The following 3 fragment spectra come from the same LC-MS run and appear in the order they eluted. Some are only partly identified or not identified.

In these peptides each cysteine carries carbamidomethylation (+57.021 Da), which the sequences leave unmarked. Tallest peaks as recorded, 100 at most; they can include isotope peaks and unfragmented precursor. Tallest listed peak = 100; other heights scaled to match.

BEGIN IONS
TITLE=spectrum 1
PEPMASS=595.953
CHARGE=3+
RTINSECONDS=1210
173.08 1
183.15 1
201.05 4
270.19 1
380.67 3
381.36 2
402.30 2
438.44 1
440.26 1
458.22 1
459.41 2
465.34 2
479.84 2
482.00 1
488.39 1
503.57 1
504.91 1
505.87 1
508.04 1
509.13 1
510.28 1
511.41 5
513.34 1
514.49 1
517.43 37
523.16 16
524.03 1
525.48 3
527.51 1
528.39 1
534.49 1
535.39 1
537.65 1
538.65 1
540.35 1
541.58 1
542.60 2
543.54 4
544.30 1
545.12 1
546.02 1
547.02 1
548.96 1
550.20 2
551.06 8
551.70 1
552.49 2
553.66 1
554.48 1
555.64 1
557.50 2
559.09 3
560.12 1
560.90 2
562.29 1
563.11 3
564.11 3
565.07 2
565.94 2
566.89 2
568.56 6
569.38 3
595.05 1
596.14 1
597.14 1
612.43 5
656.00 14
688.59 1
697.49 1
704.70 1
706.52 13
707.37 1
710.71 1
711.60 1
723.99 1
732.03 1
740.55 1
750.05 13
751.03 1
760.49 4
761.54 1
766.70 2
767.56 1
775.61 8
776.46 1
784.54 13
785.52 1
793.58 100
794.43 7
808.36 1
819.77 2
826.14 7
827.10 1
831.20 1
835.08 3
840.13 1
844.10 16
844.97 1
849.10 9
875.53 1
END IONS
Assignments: 201.05 -> b2, 380.67 -> y7++, 402.30 -> y3, 517.43 -> y4, 525.48 -> y10++, 612.43 -> y12++, 656.00 -> y13++, 706.52 -> y14++, 750.05 -> y15++, 760.49 -> y7, 761.54 -> y7 13C, 784.54 -> y16-H2O++, 793.58 -> y16++, 844.10 -> y17++
Leading candidate: VTSSTSSSSSN(+0.98)GSVDVRK, fairly confident, 90%
PTMs: deamidation on N11; Protein: Carboxypeptidase Y-deficient protein 8 (PEP8, P40335); Taxon: Saccharomyces cerevisiae

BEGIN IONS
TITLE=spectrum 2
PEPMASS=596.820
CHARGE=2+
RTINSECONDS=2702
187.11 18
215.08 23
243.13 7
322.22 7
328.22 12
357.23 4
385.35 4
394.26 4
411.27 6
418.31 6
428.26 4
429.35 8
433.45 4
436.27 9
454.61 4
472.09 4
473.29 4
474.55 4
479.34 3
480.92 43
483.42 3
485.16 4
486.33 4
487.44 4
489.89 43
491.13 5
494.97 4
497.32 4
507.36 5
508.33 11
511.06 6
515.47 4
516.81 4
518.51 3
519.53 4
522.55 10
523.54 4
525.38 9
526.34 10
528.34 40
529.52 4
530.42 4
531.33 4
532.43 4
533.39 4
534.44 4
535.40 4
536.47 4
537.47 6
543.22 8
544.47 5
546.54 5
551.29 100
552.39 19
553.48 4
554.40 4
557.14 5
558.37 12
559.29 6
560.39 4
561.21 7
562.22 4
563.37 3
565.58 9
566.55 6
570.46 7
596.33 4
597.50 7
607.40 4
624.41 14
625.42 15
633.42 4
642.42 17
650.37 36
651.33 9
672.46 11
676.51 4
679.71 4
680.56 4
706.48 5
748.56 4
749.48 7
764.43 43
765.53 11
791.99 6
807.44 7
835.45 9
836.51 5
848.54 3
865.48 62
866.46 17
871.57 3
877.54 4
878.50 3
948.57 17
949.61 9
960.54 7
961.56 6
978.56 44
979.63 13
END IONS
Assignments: 187.11 -> a2, 215.08 -> b2, 322.22 -> y2, 328.22 -> b3, 411.27 -> b4-H2O, 429.35 -> b4, 436.27 -> y3, 480.92 -> y8-H2O++, 489.89 -> y8++, 525.38 -> b5-H2O, 526.34 -> b5-NH3, 543.22 -> b5, 551.29 -> y4, 552.39 -> y4 13C, 624.41 -> b6-H2O, 625.42 -> b6-NH3, 642.42 -> b6, 650.37 -> y5, 651.33 -> y5 13C, 764.43 -> y6, 765.53 -> y6 13C, 865.48 -> y7, 866.46 -> y7 13C, 871.57 -> b8, 960.54 -> y8-H2O, 978.56 -> y8, 979.63 -> y8 13C
Leading candidate: TLLTNVN(+0.98)NFR, fairly confident, 90%; alternatively TLLTNVNN(+0.98)FR, doubtful, 10%
PTMs: deamidation on N7; Protein: Rho-GTPase-activating protein RGD2 (RGD2, P43556); Taxon: Saccharomyces cerevisiae

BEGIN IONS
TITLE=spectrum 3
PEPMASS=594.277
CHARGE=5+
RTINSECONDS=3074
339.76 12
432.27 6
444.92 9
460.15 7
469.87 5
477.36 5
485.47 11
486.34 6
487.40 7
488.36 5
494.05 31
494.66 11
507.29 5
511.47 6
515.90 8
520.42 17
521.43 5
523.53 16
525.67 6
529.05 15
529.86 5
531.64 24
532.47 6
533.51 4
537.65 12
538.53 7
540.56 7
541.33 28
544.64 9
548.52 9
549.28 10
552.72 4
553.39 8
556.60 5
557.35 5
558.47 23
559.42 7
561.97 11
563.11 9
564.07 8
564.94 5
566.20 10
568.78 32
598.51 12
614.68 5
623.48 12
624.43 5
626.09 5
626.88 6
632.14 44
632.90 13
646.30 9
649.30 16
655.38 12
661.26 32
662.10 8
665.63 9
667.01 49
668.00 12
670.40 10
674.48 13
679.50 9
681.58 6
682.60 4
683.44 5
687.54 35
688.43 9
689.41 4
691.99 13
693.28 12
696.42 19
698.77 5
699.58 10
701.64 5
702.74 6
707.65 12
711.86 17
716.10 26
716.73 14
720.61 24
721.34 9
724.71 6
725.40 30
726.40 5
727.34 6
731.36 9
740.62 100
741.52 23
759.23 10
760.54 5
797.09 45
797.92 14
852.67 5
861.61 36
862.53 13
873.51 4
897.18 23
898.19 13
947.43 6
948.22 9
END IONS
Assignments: 432.27 -> y3, 632.14 -> y16+++, 646.30 -> b6, 661.26 -> y17+++, 667.01 -> y11++, 687.54 -> b19+++, 740.62 -> y12++, 759.23 -> b7, 797.09 -> y13++, 861.61 -> y14++, 873.51 -> b8, 897.18 -> y15++, 947.43 -> y16++
Leading candidate: AN(+0.98)SDKELNNSTAEIFSEAHDDFVEKR, leaning, 75%; alternatively ANSDKELN(+0.98)NSTAEIFSEAHDDFVEKR, doubtful, 10%
Protein: Phospholipid-transporting ATPase DRS2 (DRS2, P39524); Taxon: Saccharomyces cerevisiae

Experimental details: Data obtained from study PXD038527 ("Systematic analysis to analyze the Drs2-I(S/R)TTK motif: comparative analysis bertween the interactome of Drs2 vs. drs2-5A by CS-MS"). Source species: Saccharomyces cerevisiae. Cryogenic lysis, DSSO crosslinking, GFP-Trap pull-down with stringent urea washes, on-bead reduction, alkylation and trypsin digestion, desalting; nanoLC C18 reversed-phase on LTQ-Orbitrap Velos Pro, positive mode, DDA top-20 CID. Conditions of this sample: material: cells; treatment: DSSO crosslinking 2.5 mM; extract: GFP-Trap pull-down. enzyme=trypsin. Fragmentation: CID; instrument: LTQ Orbitrap Velos. Expect fragment mass errors of up to 0.5 m/z.